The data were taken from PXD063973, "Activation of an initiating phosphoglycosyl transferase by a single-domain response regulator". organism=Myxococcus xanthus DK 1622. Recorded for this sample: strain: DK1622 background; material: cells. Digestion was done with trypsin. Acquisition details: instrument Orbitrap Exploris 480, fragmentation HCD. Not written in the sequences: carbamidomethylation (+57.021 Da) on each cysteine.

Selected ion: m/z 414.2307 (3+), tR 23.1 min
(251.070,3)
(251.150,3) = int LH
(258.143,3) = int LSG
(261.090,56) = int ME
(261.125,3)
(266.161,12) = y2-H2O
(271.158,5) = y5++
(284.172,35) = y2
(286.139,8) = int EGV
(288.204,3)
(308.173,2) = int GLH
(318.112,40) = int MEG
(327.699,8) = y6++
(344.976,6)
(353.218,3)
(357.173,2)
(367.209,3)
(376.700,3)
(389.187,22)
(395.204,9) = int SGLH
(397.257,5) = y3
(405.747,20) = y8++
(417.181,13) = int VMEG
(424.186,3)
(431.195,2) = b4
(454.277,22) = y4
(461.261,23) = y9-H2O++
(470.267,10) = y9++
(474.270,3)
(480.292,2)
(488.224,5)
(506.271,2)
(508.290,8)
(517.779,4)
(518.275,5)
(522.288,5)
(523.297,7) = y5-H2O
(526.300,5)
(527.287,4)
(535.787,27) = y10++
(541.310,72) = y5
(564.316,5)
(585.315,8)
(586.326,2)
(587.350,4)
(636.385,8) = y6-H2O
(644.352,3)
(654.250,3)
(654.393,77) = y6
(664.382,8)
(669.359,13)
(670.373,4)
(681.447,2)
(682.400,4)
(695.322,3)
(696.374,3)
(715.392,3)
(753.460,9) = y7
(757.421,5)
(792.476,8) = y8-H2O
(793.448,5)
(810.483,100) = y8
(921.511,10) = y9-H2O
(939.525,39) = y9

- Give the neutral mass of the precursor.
  It comes to 1239.670 Da, via (m/z − 1.00728) × 3.

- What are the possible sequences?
  AVMEGVLSGLHK [almost certain]

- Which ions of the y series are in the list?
  y2, y3, y4, y5, y6, y7, y8, y9 and y10.

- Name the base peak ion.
  Ion y8 is the peak at m/z 810.483: the last 8 residues (GVLSGLHK), charge 1+.

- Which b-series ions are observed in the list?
  b4.

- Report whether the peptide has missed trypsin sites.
  Zero.